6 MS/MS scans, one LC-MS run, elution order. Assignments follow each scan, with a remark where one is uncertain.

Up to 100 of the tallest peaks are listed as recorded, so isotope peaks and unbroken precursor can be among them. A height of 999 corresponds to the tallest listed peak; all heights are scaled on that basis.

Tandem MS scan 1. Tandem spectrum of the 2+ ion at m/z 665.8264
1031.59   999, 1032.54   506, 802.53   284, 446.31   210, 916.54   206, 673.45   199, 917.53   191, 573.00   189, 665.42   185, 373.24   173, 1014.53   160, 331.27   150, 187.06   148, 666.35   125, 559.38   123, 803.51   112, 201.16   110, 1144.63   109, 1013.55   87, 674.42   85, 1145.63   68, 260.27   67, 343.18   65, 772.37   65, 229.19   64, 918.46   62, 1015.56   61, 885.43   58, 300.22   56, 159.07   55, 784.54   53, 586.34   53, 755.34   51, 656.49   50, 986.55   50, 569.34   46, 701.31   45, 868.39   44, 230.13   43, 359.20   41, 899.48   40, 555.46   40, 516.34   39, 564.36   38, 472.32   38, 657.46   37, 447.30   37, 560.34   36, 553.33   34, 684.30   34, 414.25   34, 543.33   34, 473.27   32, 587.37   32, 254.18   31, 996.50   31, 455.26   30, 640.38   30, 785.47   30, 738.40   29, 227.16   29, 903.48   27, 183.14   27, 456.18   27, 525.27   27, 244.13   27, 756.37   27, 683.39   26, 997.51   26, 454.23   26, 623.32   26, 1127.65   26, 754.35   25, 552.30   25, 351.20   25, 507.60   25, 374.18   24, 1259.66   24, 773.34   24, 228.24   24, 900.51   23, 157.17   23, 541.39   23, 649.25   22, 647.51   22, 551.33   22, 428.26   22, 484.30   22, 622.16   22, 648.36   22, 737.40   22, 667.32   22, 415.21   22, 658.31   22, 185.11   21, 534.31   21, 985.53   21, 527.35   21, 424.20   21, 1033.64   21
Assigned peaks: y2 at 260.27, y3 at 331.27, y4 at 446.31, y5 at 559.38, y6 at 673.45, y7 at 802.53, y8 at 917.53, y9 at 1031.59, y10 at 1144.63, y10++ at 573.00, y11 at 1259.66, b2 at 187.06, b3 at 300.22, b4 at 414.25, b7 at 772.37, b8 at 885.43, y4-H2O at 428.26, y5-H2O at 541.39, y7-H2O at 784.54, y8-H2O at 899.48, y9-H2O at 1013.55, y9-NH3 at 1014.53, y10-NH3 at 1127.65, b6-H2O at 640.38, b7-H2O at 754.35, b7-NH3 at 755.34, b8-NH3 at 868.39, a2 at 159.07, y4 isotope at 447.30, y5 isotope at 560.34, y6 isotope at 674.42, b7-NH3 isotope at 756.37, b7 isotope at 773.34, y7 isotope at 803.51, y8 isotope at 918.46, y9-NH3 isotope at 1015.56, y9 isotope at 1032.54, y10 isotope at 1145.63
What it could be:
1. ADLNN(deam)ENLDALK (prob. 0.65)
2. ADLN(deam)NENLDALK (prob. 0.25)
3. ADLNNEN(deam)LDALK (prob. 0.10)

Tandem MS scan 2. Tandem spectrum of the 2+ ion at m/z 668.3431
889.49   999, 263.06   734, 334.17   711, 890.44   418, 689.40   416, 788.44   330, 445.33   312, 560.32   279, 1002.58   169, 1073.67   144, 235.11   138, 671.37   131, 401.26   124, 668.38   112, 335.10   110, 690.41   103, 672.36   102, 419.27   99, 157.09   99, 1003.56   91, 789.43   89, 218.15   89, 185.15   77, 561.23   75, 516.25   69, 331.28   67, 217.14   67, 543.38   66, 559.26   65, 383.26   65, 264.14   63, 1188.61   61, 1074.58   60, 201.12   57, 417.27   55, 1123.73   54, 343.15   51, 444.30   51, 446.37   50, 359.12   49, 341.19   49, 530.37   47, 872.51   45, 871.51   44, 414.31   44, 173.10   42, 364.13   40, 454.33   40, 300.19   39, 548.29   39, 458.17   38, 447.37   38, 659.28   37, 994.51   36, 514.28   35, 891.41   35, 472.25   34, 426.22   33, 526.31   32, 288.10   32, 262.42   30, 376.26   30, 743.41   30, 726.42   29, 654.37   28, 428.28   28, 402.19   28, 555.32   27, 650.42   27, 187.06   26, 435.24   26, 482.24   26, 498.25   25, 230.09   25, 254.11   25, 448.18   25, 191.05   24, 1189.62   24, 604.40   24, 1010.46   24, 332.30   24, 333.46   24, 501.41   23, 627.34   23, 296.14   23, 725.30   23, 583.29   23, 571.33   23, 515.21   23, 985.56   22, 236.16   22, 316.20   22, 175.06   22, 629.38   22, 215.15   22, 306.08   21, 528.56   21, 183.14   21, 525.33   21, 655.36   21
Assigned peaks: y2 at 218.15, y3 at 331.28, y4 at 445.33, y5 at 560.32, y6 at 689.40, y7 at 788.44, y8 at 889.49, y9 at 1002.58, y10 at 1073.67, y11 at 1188.61, b2 at 263.06, b3 at 334.17, b5 at 548.29, b11 at 1189.62, y2-NH3 at 201.12, y4-NH3 at 428.28, y6-H2O at 671.37, y8-H2O at 871.51, y9-NH3 at 985.56, b3-H2O at 316.20, b5-H2O at 530.37, b6-H2O at 629.38, a2 at 235.11, a3 at 306.08, a4 at 419.27, y4 isotope at 446.37, y5 isotope at 561.23, y6 isotope at 690.41, y7 isotope at 789.43, y8 isotope at 890.44, y9 isotope at 1003.56, y10 isotope at 1074.58
What it could be:
1. FDAITVEN(deam)NIAK (prob. 0.90)
2. FDAITVENN(deam)IAK (prob. 0.10)
PTMs: deamidation on N8
Molecular formula: C59H94N14O21
Bonds covered: 11 of 11
Order not shown by the fragments: none

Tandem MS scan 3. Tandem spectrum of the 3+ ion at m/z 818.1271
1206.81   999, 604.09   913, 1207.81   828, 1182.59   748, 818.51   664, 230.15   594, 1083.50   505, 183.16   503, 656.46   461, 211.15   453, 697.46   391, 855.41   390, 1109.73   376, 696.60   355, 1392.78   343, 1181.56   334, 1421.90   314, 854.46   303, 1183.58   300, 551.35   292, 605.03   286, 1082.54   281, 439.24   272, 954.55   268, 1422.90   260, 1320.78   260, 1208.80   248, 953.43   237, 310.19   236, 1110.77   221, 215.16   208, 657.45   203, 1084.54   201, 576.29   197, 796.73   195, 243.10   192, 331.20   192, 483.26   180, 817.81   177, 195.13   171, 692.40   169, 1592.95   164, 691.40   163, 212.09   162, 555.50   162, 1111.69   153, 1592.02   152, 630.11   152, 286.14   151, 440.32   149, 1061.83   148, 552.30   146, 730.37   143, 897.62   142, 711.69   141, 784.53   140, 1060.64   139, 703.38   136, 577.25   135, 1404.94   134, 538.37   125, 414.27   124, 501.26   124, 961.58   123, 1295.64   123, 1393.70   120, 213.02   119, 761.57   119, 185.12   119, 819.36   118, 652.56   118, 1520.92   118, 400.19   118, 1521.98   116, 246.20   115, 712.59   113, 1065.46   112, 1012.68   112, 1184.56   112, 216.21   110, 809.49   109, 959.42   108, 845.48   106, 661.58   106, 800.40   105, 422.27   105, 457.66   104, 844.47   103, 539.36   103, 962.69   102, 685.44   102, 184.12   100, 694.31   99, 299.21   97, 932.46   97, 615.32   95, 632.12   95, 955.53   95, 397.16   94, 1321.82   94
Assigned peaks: y2 at 246.20, y6 at 656.46, y7 at 784.53, y8 at 897.62, y9 at 1012.68, y10 at 1109.73, y10++ at 555.50, y11 at 1206.81, y11++ at 604.09, y12++ at 661.58, y14++ at 761.57, y15 at 1592.95, b2 at 230.15, b3 at 331.20, y6 isotope at 657.45, y10 isotope at 1110.77, y11 isotope at 1207.81
What it could be:
1. TQTLSQTVAVTN(deam)PPDLKPLTVVK via the M+1 peak (prob. 0.85)
2. TQTLSQ(deam)TVAVTNPPDLKPLTVVK via the M+1 peak (prob. 0.05)
PTMs: deamidation on N12
Molecular formula: C109H187N27O36
Bonds covered: 12 of 22
Order not shown by the fragments: T1-Q2, L4-V8, V10-T11, P18-V21, V22-K23

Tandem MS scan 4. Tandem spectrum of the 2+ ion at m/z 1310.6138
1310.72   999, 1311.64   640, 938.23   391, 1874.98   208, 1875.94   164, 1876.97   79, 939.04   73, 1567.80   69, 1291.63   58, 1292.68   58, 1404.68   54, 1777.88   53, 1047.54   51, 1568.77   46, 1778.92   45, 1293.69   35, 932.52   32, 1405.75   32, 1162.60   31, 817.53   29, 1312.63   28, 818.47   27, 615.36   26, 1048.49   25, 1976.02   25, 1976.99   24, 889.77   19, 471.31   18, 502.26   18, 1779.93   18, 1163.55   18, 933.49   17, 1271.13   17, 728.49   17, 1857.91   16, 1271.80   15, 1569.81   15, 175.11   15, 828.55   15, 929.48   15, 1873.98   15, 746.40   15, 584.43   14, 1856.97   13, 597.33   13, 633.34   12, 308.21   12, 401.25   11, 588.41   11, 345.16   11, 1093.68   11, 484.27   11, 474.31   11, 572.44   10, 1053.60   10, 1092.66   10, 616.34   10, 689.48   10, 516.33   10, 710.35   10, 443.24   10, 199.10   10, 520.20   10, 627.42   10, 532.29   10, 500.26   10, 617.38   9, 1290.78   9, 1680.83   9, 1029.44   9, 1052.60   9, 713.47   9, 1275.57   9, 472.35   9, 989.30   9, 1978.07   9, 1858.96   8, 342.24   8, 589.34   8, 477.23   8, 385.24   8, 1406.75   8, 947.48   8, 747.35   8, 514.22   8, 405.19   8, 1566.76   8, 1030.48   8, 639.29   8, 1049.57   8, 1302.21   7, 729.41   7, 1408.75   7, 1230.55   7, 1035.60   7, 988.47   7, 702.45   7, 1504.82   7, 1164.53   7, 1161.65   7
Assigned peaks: y1 at 175.11, y3 at 345.16, y4 at 474.31, y5 at 588.41, y6 at 689.48, y7 at 817.53, y8 at 932.52, y9 at 1047.54, y10 at 1162.60, y11 at 1291.63, y12 at 1404.68, y13 at 1567.80, y14 at 1680.83, y15 at 1777.88, y16 at 1874.98, y16++ at 938.23, y17 at 1976.02, b3 at 342.24, b5 at 516.33, b7 at 746.40, b10 at 1053.60, y16-H2O at 1856.97, b6-H2O at 627.42, b7-H2O at 728.49, b10-H2O at 1035.60, a4 at 401.25, b7-H2O isotope at 729.41, b7 isotope at 747.35, y8 isotope at 933.49, y9 isotope at 1048.49, y10 isotope at 1163.55, y11 isotope at 1292.68, y12 isotope at 1405.75, y13 isotope at 1568.77, y15 isotope at 1778.92, y16 isotope at 1875.94, y17 isotope at 1976.99
What it could be:
1. ILDSSETPPIYIEDN(deam)DQTNEAVR (prob. 0.55)
2. ILDSSETPPIYIEDNDQ(deam)TNEAVR (prob. 0.25)
3. ILDSSETPPIYIEDNDQTN(deam)EAVR (prob. 0.20)

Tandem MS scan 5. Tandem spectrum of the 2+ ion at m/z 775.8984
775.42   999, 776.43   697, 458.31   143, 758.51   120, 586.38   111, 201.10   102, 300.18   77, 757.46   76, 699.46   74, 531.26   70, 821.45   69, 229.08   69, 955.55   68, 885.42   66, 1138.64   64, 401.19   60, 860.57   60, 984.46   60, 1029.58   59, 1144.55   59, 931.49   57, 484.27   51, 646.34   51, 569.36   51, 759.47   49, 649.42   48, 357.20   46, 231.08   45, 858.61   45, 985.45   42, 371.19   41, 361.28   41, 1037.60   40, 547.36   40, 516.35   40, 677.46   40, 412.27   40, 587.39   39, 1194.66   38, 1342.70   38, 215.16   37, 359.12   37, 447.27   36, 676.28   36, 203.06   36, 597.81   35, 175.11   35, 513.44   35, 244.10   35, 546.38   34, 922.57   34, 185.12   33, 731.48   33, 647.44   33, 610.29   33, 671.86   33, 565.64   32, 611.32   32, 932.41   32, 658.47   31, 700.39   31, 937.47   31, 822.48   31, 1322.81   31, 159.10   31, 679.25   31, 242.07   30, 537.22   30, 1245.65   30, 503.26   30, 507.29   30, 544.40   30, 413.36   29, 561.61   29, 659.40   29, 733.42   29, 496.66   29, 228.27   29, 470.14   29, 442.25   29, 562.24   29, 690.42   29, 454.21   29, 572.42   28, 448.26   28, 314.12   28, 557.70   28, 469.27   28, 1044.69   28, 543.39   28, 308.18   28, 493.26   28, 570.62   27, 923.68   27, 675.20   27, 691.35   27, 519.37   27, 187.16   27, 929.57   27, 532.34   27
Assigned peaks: y3 at 361.28, y5 at 531.26, y6 at 646.34, y7 at 759.47, y8 at 922.57, y9 at 1037.60, y9++ at 519.37, y10 at 1138.64, y12 at 1322.81, b2 at 229.08, b3 at 300.18, y2-H2O at 228.27, a2 at 201.10, y5 isotope at 532.34
What it could be:
1. DIALTDYIN(deam)GLDVK (prob. 0.98)
PTMs: deamidation on N9
Molecular formula: C69H111N15O25
Bonds covered: 9 of 13
Order not shown by the fragments: D1-I2, G10-L11, D12-K14

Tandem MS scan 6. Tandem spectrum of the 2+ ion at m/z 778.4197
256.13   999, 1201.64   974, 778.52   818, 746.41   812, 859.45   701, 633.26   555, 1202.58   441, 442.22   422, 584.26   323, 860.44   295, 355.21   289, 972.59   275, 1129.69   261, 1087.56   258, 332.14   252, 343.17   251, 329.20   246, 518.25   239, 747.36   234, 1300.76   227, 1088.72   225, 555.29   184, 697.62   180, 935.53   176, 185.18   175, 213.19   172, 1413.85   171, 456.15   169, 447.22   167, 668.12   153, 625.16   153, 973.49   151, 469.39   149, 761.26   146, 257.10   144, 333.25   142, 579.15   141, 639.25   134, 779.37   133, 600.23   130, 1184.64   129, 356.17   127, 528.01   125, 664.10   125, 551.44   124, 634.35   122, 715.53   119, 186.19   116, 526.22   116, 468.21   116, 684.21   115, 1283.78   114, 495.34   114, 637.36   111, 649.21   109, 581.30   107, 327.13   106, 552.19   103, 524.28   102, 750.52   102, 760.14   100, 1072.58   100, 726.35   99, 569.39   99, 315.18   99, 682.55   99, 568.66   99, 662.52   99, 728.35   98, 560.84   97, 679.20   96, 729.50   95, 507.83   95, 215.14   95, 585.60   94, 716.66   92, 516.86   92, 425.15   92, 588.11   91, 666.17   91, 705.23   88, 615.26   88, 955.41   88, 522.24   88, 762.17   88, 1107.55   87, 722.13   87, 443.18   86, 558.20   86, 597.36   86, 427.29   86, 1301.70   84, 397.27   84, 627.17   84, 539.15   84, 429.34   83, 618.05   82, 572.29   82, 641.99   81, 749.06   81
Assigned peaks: y3 at 332.14, y4 at 447.22, y5 at 518.25, y6 at 633.26, y7 at 746.41, y8 at 859.45, y9 at 972.59, y10 at 1087.56, y11 at 1201.64, y12 at 1300.76, y13 at 1413.85, b2 at 256.13, b3 at 355.21, b4 at 469.39, b5 at 584.26, y3-NH3 at 315.18, y6-H2O at 615.26, y7-H2O at 728.35, y6 isotope at 634.35, y7 isotope at 747.36, y8 isotope at 860.44, y9 isotope at 973.49, y10 isotope at 1088.72, y11 isotope at 1202.58, y12 isotope at 1301.70
What it could be:
1. (carb)-VLVNDLILDADGQK (prob. 0.85)
PTMs: carbamylation on the N-terminus
Molecular formula: C67H114N18O24
Bonds covered: 11 of 13
Order not shown by the fragments: G12-K14

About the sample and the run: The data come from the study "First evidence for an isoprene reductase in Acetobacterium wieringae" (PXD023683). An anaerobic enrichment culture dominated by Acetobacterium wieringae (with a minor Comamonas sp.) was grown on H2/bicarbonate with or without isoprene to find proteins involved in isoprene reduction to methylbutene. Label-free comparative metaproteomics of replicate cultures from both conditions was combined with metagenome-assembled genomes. Protein cleavage by trypsin. Fragmentation was carried out by HCD, with Orbitrap Fusion Lumos as the instrument. MS2 resolution: low (0.5 m/z tolerance).